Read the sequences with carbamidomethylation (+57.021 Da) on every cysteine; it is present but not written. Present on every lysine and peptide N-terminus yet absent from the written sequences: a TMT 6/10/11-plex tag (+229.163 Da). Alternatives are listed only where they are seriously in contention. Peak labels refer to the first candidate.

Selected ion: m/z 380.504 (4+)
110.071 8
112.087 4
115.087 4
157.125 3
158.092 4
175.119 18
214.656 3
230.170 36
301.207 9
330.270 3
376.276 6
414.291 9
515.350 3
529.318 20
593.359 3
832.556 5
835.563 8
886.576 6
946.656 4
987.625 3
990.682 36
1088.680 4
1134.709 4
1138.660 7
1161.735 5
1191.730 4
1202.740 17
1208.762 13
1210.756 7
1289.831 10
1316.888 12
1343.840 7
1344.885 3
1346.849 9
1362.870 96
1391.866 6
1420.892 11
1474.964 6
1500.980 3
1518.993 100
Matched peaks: 175.119 y1 +R; 990.682 y4 +KTK; 301.207 b1 +A; 414.291 b2 +L; 529.318 b3 +D; 886.576 b4 +K; 987.625 b5 +T; 1344.885 b6 +K; 158.092 y1-NH3; 515.350 y2-NH3; 1088.680 y5-NH3; 1316.888 a6; 1518.993 precursor; 112.087 immonium R-NH3; 230.170 cleaved tag
Peptide call: ALDKTKR
Match confidence: secure
Modifications: only the fixed ones
Monoisotopic mass: 1517.9862 Da
Bonds covered: 6 of 6
Organism: Homo sapiens
Measured neutral mass: 1517.987 Da
Residues whose order the peaks leave open: none

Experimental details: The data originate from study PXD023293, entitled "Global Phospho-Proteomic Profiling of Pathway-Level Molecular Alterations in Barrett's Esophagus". The sample was prepared from Homo sapiens. Sample conditions: material: esophageal biopsy; multiplexed: Barrett's esophagus, paired adjacent normal and non-Barrett's control biopsies. The peptides result from digestion with trypsin. Instrument = Q Exactive HF-X. The peak lists were processed by MaxQuant, which moves fragments of known charge to their 1+ m/z.